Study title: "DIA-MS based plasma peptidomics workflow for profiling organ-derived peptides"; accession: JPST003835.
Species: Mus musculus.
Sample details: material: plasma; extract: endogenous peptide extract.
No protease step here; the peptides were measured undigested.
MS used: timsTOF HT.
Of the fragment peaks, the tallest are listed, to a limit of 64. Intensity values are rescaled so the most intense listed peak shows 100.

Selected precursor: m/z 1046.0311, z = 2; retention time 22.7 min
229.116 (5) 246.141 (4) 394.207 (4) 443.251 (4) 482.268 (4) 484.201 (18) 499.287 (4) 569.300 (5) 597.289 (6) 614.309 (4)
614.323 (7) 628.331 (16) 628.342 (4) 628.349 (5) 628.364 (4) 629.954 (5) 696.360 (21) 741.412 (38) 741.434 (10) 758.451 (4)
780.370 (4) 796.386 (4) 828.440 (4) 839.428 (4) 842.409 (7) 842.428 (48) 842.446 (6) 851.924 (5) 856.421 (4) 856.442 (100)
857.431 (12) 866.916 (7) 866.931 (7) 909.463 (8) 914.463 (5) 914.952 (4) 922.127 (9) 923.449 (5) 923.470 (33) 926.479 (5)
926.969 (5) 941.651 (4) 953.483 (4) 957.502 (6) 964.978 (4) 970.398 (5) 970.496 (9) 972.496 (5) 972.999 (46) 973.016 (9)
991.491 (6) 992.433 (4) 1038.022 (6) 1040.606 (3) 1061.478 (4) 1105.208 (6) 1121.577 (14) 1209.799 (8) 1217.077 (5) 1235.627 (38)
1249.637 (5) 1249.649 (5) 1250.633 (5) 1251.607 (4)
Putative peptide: IEQKEIDPPAQPQEEIVQ, 99%
Mods: none; Molecular formula: C91H147N23O33; Calculated monoisotopic mass: 2090.0532 Da; Backbone bonds with an ion: 10 of 17; Observed mass: 2090.048 Da; Residues the ladder does not order: I1-K4, P9-A10, P12-E15
Fragment annotation: 856.442 is b7; 842.428 is y7; 972.999 is b17²⁺; 1235.627 is y11; 741.412 is b6; 923.470 is b16²⁺; 696.360 is PQEEIV internal; 484.201 is PQEE internal; 628.331 is b5; 1121.577 is b10; 970.496 is y8; 866.916 is b15²⁺; 597.289 is PQEEI internal; 1250.633 is b11+i; 229.116 is y2-NH3; 1249.637 is b11; 851.924 is y15-H2O²⁺; 914.463 is b16-H2O²⁺; 828.440 is a7; 482.268 is b4-NH3; 499.287 is b4; 953.483 is b8; 394.207 is PPAQ internal; 839.428 is b7-NH3; 914.952 is b16-NH3²⁺; 246.141 is y2